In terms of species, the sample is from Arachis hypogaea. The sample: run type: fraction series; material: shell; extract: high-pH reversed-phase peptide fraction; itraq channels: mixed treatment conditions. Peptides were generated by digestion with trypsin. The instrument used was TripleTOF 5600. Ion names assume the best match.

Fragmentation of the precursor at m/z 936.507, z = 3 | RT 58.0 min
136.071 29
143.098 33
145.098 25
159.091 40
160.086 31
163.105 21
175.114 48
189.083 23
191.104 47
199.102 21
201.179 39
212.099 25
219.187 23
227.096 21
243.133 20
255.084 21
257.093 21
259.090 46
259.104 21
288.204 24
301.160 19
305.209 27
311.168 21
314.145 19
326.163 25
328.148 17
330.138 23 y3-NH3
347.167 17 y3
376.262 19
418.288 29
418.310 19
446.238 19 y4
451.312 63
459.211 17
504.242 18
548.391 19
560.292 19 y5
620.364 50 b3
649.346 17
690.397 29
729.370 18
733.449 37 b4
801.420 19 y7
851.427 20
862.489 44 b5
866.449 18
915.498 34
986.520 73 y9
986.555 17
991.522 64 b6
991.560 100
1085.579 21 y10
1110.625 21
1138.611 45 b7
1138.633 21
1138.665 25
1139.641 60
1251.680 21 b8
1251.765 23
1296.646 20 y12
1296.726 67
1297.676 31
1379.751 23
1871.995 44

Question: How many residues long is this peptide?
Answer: Residue count: 22.

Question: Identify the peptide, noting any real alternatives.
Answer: [iTRAQ8plex]-LSDIEEFILM[Oxidation]PNVANLQNVGDR
Assignment confidence: secure